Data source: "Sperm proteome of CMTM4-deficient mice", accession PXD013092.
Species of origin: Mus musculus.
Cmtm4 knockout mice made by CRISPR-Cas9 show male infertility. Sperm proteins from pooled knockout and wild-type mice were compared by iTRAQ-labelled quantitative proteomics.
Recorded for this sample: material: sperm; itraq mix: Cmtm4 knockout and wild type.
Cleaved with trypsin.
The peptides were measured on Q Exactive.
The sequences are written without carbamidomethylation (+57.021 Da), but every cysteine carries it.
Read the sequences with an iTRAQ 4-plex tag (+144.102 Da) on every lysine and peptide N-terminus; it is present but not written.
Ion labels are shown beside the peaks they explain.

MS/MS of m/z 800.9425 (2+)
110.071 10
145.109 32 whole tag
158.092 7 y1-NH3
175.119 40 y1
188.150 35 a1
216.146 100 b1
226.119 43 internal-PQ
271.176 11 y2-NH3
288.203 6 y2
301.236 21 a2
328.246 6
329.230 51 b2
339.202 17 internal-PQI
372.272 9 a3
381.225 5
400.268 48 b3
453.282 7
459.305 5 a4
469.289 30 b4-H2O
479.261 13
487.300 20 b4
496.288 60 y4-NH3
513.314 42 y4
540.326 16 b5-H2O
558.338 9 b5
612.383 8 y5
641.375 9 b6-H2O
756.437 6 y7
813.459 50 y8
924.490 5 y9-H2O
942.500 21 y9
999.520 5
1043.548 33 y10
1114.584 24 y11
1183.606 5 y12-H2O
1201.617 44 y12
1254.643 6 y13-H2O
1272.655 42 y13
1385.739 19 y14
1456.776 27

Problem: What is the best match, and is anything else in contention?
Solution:
1) AIASATEGGSVPQIR [0.99]

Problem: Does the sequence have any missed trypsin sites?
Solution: The peptide contains none.